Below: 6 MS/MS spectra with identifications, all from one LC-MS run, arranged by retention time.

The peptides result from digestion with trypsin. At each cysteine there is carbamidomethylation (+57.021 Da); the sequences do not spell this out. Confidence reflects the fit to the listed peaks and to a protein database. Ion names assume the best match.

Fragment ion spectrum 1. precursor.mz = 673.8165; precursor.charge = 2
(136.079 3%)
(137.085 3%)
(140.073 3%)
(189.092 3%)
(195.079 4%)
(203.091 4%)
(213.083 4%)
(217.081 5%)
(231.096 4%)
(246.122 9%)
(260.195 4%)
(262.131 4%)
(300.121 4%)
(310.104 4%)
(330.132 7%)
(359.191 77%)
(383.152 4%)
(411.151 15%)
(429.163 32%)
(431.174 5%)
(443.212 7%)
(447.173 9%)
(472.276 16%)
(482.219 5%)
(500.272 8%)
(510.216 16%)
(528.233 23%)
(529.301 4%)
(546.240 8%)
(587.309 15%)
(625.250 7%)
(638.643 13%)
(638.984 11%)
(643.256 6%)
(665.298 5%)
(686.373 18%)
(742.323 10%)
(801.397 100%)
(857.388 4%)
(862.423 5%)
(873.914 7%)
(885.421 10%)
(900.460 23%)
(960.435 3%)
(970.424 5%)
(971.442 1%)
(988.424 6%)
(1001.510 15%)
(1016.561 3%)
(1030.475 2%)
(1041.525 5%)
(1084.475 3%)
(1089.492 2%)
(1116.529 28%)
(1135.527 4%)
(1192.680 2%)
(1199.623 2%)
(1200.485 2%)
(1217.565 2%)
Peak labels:
262.131 y2+
359.191 y3+
472.276 y4+
587.309 y5+
686.373 y6+
801.397 y7+
900.460 y8+
1001.510 y9+
1116.529 y10+
1217.565 y11+
231.096 b2+
447.173 b4+
546.240 b5+
988.424 b9+
1200.485 b11+
213.083 b2-H2O+
429.163 b4-H2O+
528.233 b5-H2O+
643.256 b6-H2O+
742.323 b7-H2O+
970.424 b9-H2O+
960.435 a9+
665.298 prec-NH3++
217.081 internal TD
330.132 internal DVD
431.174 internal DTVD
443.212 internal DVDI
971.442 b9-H2O+ isotope
Sequence: ETDTVDVDIPDK, high
Residues whose order the peaks leave open: none

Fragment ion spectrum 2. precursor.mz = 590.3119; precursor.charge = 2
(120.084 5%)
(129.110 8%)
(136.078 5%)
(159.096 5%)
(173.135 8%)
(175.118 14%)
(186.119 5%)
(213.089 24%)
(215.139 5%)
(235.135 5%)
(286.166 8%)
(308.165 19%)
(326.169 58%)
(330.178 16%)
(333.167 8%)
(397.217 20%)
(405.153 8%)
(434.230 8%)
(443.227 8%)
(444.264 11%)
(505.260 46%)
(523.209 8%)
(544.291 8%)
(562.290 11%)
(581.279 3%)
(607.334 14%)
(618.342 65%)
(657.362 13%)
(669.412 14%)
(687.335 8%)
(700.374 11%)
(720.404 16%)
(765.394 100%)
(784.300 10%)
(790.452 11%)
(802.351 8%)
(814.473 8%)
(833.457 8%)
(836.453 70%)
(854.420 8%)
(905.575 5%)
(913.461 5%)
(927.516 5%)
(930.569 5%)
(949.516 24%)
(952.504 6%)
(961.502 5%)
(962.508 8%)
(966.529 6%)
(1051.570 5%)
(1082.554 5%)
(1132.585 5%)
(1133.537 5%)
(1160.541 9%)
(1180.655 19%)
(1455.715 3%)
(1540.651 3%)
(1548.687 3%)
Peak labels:
175.118 y1+
434.230 y3+
505.260 y4+
618.342 y5+
765.394 y6+
836.453 y7+
949.516 y8+
562.290 b5+
213.089 b2-H2O+
326.169 b3-H2O+
397.217 b4-H2O+
544.291 b5-H2O+
657.362 b6-H2O+
215.139 internal TL
Sequence: ETLAFIAQMR, high
Residues whose order the peaks leave open: E1-T2, Q8-M9

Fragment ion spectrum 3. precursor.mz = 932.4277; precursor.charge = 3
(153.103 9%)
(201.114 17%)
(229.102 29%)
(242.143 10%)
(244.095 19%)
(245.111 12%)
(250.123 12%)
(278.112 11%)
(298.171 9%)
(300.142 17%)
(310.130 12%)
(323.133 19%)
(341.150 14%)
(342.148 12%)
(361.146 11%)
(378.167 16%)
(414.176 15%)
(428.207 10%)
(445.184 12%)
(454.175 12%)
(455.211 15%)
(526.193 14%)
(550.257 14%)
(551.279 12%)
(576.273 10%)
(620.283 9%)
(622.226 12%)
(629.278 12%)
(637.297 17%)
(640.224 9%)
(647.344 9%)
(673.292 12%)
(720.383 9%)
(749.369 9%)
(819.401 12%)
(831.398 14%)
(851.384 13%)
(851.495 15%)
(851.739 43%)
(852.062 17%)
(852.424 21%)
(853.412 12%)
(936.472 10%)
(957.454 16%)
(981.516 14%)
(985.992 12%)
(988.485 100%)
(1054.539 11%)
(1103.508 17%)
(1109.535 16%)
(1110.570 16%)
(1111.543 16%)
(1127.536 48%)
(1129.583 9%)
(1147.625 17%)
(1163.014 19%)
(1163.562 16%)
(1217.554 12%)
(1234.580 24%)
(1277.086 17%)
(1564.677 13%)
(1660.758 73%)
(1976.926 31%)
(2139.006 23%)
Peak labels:
550.257 y4+
637.297 y5+
988.485 y8+
1103.508 y9+
1234.580 y10+
1660.758 y14+
2139.006 y18+
851.384 y22+++
244.095 b2+
341.150 b3+
620.283 y5-NH3+
1217.554 y10-NH3+
323.133 b3-H2O+
454.175 b4-H2O+
526.193 b5-NH3+
640.224 b6-NH3+
1163.014 b21-H2O++
1163.562 b21-NH3++
298.171 internal ISP
414.176 internal NPMA
Sequence: ENPMANYTTIPTEVMDHTISPFMR, fairly high
Residues whose order the peaks leave open: E1-N2, M4-N6, Y7-I10, P11-V14, H17-I19, P21-R24

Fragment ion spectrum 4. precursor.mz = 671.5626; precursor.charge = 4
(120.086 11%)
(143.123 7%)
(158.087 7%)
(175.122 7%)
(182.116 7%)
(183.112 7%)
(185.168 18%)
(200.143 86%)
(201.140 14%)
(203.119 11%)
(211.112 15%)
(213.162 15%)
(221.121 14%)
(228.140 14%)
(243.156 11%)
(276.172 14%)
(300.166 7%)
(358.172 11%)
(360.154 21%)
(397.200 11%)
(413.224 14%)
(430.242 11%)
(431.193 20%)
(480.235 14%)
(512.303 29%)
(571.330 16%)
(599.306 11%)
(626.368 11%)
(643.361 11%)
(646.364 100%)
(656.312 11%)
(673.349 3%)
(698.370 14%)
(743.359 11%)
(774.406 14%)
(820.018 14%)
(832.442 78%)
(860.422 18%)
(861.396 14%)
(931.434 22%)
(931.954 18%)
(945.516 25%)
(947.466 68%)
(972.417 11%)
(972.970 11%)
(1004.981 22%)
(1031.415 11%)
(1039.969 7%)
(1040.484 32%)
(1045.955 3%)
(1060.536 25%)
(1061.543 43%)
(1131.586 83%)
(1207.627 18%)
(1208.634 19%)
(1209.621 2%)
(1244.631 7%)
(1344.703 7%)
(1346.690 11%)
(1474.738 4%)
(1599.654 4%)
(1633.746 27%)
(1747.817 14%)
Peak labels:
175.122 y1+
276.172 y2+
512.303 y4+
860.422 y7+
947.466 y8+
1060.536 y9+
1207.627 y10+
1344.703 y11+
1633.746 y13+
1039.969 y17++
228.140 b2+
158.087 y1-NH3+
211.112 b2-NH3+
200.143 a2+
1208.634 y10+ isotope
1209.621 y10+ 2nd isotope
Sequence: NIETFAM(+15.99)NICEHFLSSFNHVTR, high
Residues whose order the peaks leave open: N1-I2, E3-F5, A6-I9, C10-E11, S16-N18, H19-V20

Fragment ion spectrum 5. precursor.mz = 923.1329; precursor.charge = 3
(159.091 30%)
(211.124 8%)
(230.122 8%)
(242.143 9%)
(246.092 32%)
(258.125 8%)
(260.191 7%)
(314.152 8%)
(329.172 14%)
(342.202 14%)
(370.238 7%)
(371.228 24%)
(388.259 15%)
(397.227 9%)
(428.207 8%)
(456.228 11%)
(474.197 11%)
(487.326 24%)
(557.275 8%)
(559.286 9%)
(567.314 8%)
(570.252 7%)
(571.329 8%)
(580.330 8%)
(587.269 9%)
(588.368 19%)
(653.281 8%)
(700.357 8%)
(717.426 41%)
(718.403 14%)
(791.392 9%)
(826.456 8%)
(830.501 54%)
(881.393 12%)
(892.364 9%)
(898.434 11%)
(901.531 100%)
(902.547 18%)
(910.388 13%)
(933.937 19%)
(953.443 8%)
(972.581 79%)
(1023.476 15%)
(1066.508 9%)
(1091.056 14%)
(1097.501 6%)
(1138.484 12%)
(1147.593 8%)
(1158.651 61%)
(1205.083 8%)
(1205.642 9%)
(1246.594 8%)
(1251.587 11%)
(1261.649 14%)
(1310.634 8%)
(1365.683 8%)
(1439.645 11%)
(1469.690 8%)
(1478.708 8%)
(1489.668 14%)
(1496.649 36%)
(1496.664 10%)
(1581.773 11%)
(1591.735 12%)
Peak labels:
260.191 y2+
388.259 y3+
487.326 y4+
588.368 y5+
717.426 y6+
830.501 y7+
901.531 y8+
972.581 y9+
1158.651 y10+
1091.056 y19++
1147.593 y20++
1205.083 y21++
1261.649 y22++
246.092 b2+
474.197 b4+
587.269 b5+
700.357 b6+
1310.634 b11+
1439.645 b12+
1496.664 b13+
898.434 b15++
933.937 b16++
370.238 y3-H2O+
371.228 y3-NH3+
571.329 y5-NH3+
570.252 b5-NH3+
1478.708 b13-H2O+
1591.735 b14-H2O+
559.286 a5+
258.125 internal WA
342.202 internal LDL
159.091 imm(W)
902.547 y8+ isotope
Sequence: MNLDLLQEHTDEGIWAALETVQLK, high
Residues whose order the peaks leave open: M1-N2, Q7-D11, L23-K24

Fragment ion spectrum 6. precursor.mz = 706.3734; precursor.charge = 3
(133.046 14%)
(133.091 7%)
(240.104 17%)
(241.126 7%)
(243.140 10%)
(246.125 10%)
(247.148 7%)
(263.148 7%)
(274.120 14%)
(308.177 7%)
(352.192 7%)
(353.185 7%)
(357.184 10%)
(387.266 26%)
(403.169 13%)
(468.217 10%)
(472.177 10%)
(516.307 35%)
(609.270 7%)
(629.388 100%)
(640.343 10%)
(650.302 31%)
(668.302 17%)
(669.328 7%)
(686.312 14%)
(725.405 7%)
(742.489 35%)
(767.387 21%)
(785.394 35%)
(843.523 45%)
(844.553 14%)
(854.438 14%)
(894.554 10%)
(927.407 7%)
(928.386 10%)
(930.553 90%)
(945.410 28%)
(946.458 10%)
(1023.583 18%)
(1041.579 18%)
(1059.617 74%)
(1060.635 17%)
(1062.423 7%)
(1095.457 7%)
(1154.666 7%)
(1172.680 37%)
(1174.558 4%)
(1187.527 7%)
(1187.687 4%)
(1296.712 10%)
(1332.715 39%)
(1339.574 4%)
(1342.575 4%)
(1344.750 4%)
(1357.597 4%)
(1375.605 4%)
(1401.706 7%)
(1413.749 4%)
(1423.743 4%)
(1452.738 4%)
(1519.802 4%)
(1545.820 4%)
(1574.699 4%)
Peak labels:
387.266 y3+
516.307 y4+
629.388 y5+
742.489 y6+
843.523 y7+
930.553 y8+
1059.617 y9+
1172.680 y10+
1332.715 y11+
686.312 b6+
785.394 b7+
945.410 b8+
1187.527 b10+
1375.605 b12+
1041.579 y9-H2O+
1154.666 y10-H2O+
1413.749 y12-H2O+
240.104 b2-H2O+
353.185 b3-H2O+
468.217 b4-H2O+
668.302 b6-H2O+
669.328 b6-NH3+
767.387 b7-H2O+
927.407 b8-H2O+
928.386 b8-NH3+
1357.597 b12-H2O+
246.125 internal CL-CO
274.120 internal CL
1060.635 y9+ isotope
Sequence: EQLDSLVCLESTILEVLR, high
Residues whose order the peaks leave open: E1-L6, V16-R18